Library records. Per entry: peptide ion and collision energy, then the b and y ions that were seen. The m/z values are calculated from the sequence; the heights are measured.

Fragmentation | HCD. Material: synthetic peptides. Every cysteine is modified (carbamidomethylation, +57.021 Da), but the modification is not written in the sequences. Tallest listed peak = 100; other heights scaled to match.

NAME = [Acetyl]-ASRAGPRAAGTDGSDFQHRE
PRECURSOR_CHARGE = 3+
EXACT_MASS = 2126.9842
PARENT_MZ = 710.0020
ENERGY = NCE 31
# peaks
productMz 304.162; i 4.0; assignment y2
productMz 357.188; i 6.0; assignment b3
productMz 358.677; i 3.0; assignment y5 2+
productMz 369.704; i 10.0; assignment b7 2+
productMz 441.220; i 8.0; assignment y3
productMz 485.247; i 4.0; assignment b5
productMz 488.218; i 5.0; assignment y8 2+
productMz 545.731; i 2.0; assignment y9 2+
productMz 569.279; i 7.0; assignment y4
productMz 577.289; i 100.0; assignment b12 2+
productMz 649.316; i 3.0; assignment b14 2+
productMz 706.829; i 69.0; assignment b15 2+
productMz 716.347; i 36.0; assignment y5
productMz 780.363; i 6.0; assignment b16 2+
productMz 822.380; i 4.0; assignment y15 2+
productMz 844.393; i 18.0; assignment b17 2+
productMz 850.890; i 9.0; assignment y16 2+
productMz 886.409; i 13.0; assignment y17 2+
productMz 912.922; i 6.0; assignment b18 2+
productMz 918.406; i 3.0; assignment y7
productMz 975.428; i 42.0; assignment y8
productMz 1090.455; i 5.0; assignment y9
productMz 1390.598; i 3.0; assignment y13

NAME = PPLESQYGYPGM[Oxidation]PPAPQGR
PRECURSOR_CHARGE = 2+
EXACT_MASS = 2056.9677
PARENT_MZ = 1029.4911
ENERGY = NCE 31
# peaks
productMz 175.119; i 6.0; assignment y1
productMz 195.113; i 6.0; assignment b2
productMz 232.140; i 6.0; assignment y2
productMz 308.197; i 23.0; assignment b3
productMz 437.239; i 48.0; assignment b4
productMz 457.252; i 41.0; assignment y4
productMz 524.271; i 17.0; assignment b5
productMz 528.289; i 5.0; assignment y5
productMz 625.342; i 11.0; assignment y6
productMz 652.330; i 21.0; assignment b6
productMz 722.394; i 100.0; assignment y7
productMz 815.393; i 20.0; assignment b7
productMz 869.430; i 3.0; assignment y8
productMz 872.415; i 9.0; assignment b8
productMz 926.451; i 4.0; assignment y9
productMz 980.965; i 9.0; assignment y18 2+
productMz 1023.504; i 79.0; assignment y10
productMz 1035.478; i 35.0; assignment b9
productMz 1186.567; i 8.0; assignment y11
productMz 1243.589; i 21.0; assignment y12
productMz 1336.588; i 10.0; assignment b12
productMz 1406.652; i 10.0; assignment y13
productMz 1534.711; i 2.0; assignment y14

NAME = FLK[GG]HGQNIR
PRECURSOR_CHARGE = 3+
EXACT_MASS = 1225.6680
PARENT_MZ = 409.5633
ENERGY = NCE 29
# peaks
productMz 175.119; i 18.0; assignment y1
productMz 261.160; i 13.0; assignment b2
productMz 288.203; i 8.0; assignment y2
productMz 294.167; i 2.0; assignment y5 2+
productMz 362.696; i 73.0; assignment y6 2+
productMz 402.246; i 27.0; assignment y3
productMz 413.222; i 2.0; assignment b6 2+
productMz 483.765; i 68.0; assignment y7 2+
productMz 530.305; i 13.0; assignment y4
productMz 540.307; i 32.0; assignment y8 2+
productMz 587.326; i 100.0; assignment y5
productMz 724.385; i 95.0; assignment y6